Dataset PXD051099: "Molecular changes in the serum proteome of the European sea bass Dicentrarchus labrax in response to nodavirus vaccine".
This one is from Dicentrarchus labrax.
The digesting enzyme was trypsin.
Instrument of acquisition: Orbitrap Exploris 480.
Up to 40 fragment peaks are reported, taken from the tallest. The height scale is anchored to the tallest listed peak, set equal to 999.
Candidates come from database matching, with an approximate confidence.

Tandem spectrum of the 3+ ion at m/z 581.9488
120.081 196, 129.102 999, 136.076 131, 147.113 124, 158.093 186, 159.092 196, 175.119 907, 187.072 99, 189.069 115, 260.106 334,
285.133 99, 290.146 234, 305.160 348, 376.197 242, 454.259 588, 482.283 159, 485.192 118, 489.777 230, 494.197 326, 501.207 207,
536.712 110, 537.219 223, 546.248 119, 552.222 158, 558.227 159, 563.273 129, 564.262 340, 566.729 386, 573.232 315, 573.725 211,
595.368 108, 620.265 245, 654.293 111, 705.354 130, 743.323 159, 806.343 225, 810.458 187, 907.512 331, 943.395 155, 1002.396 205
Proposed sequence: LKQFHFHWGASDDR
Confidence in the match: good
Runners-up: none close
Formula: C80H110N24O21
Mass error: -1.8 ppm
Matched intensity: 25%
Cleavages seen: 5 of 13
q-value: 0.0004
Protein match: Carbonic anhydrase (cahz, A0A8P4KG53)
Location: 90-103
Species: Dicentrarchus labrax
Observed mass: 1742.825 Da
Stretches of unproven order: L1-F6, G9-D12
Labelled peaks:
| m/z | ion |
|---|---|
| 120.081 | immonium F |
| 158.093 | y1-NH3 |
| 159.092 | immonium W |
| 175.119 | y1 |
| 290.146 | y2 |
| 620.265 | y6 |
| 743.323 | y12-NH3^2 |
| 806.343 | y7 |
| 943.395 | y8 |